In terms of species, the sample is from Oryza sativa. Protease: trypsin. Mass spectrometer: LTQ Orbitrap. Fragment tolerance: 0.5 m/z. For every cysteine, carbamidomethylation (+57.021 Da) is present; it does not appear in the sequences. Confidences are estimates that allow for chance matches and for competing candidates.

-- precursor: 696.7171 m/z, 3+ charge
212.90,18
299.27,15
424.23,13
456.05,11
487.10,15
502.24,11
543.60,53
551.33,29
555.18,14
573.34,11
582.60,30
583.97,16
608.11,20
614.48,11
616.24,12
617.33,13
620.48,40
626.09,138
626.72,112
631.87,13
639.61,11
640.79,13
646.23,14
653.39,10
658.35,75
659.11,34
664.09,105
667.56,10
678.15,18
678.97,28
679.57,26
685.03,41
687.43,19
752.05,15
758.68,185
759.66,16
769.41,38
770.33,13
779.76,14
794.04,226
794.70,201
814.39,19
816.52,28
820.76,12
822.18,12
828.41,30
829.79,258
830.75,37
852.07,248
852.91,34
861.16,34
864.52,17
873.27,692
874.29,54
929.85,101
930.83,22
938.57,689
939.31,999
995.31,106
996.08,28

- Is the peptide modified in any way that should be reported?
  None to report.

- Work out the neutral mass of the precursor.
  Computed: 2087.129 Da. Method: (m/z − 1.00728) × 3.

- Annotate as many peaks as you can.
  543.60 -> y_8²⁺; 551.33 -> y_4; 582.60 -> y_15³⁺; 626.09 -> y_16³⁺; 664.09 -> y_17³⁺; 679.57 -> y_5; 758.68 -> y_12²⁺; 769.41 -> b_14²⁺; 794.04 -> y_13²⁺; 816.52 -> y_6; 829.79 -> y_14²⁺; 873.27 -> y_15²⁺; 929.85 -> y_16-H2O²⁺ or y_16-NH3²⁺; 938.57 -> y_16²⁺; 995.31 -> y_17²⁺

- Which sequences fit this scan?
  {"VLMSAALSTELRHKYNVR": "confident"}

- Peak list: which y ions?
  y4, y5, y6, y8, y12, y13, y14, y15, y16 and y17.

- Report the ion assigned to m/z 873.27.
  The signal at m/z 873.27 is annotated y_15²⁺: the last 15 residues (SAALSTELRHKYNVR), charge 2+.